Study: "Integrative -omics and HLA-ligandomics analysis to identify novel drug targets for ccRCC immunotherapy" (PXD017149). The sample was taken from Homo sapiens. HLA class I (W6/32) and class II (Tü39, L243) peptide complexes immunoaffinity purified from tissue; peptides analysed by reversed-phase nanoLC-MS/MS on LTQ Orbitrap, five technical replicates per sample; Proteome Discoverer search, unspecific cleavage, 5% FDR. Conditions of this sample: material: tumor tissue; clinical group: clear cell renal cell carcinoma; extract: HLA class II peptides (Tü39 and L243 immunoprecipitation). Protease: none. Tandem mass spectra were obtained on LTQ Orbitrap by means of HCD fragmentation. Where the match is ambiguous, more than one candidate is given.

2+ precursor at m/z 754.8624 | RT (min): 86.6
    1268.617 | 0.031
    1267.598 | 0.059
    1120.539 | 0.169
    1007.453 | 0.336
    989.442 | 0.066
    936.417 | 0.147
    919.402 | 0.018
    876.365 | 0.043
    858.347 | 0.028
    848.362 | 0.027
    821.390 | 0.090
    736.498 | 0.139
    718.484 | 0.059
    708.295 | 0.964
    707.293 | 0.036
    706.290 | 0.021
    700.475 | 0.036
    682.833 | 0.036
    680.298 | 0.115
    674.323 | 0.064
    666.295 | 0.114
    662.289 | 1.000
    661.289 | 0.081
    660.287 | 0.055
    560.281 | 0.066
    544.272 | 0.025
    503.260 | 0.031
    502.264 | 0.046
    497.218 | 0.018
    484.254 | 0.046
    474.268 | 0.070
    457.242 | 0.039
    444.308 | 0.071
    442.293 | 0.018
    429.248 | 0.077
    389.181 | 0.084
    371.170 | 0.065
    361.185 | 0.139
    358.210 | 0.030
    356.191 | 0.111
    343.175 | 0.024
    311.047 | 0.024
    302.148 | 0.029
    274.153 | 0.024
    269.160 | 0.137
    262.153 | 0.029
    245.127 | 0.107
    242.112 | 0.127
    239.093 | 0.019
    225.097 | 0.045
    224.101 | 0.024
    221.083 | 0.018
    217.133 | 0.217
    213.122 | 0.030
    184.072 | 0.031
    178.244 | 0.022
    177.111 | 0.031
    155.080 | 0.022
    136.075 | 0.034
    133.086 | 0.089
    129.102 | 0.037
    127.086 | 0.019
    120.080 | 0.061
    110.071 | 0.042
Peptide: SGPFLADFNGFSHL, almost certain
PTMs: none
Elemental formula: C71H97N17O20
Backbone bonds with an ion: 11 of 13
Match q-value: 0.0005
Precursor neutral mass: 1507.710 Da
Stretches of unproven order: S1-G2, H13-L14
Fragment matches: {"269.160": "y2", "356.191": "y3", "503.260": "y4", "560.281": "y5", "674.323": "y6", "821.390": "y7", "936.417": "y8", "1007.453": "y9", "1120.539": "y10", "1267.598": "y11", "682.833": "y12²⁺", "242.112": "b3", "389.181": "b4", "502.264": "b5", "224.101": "b3-H2O", "371.170": "b4-H2O", "484.254": "b5-H2O", "989.442": "b10-NH3", "361.185": "a4", "474.268": "a5", "302.148": "int. GPF", "358.210": "int. PFL", "429.248": "int. PFLA", "544.272": "int. PFLAD", "110.071": "imm(H)", "120.080": "imm(F)"}